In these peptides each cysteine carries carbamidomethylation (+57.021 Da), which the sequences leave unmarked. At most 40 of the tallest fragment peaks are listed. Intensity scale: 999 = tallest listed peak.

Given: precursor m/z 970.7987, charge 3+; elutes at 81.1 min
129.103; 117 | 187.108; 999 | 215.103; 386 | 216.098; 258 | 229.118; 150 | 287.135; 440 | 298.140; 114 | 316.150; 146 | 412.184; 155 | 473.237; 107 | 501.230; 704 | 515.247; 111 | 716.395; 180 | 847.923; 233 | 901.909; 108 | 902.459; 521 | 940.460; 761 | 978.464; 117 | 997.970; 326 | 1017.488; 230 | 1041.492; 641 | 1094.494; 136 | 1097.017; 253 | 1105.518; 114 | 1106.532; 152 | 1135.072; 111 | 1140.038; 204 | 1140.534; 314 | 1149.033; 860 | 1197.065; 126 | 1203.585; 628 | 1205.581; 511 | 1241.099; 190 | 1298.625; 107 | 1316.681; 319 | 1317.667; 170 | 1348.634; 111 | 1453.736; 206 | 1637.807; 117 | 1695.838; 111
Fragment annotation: 187.11 is a2, 215.10 is b2, 216.10 is internal TN, 229.12 is y2-H2O, 287.14 is internal TNA, 298.14 is b3-H2O, 316.15 is b3, 412.18 is b4-H2O, 473.24 is a5, 501.23 is b5, 716.40 is y6, 847.92 is y16^2, 902.46 is y8, 940.46 is y18^2, 997.97 is y19^2, 1017.49 is y9, 1041.49 is y20^2, 1097.02 is y21-NH3^2, 1105.52 is y21^2, 1140.04 is y22-H2O^2, 1140.53 is y22-NH3^2, 1149.03 is y22^2, 1197.07 is y23-NH3^2, 1203.59 is y11, 1205.58 is y23^2, 1241.10 is y24^2, 1316.68 is y12, 1348.63 is y26^2, 1453.74 is y13, 1637.81 is y15
Best match: DVTNALSQSN(deam)GQGPSHLSVDGEERAIEV
Estimated probability: 0.99
Also possible: none in contention
Modified residues: deamidation on N10
Formula: C119H192N36O49
Calculated monoisotopic mass: 2909.3639 Da
Mass error: +3.6 ppm
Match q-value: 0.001
Precursor neutral mass: 2909.374 Da
Order not shown by the fragments: D1-V2, G11-Q12, P14-S15, S18-V19, G21-E22, E23-V28

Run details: The digestion used Asp-N. Fragment spectra were generated by HCD and measured on Orbitrap Exploris 480.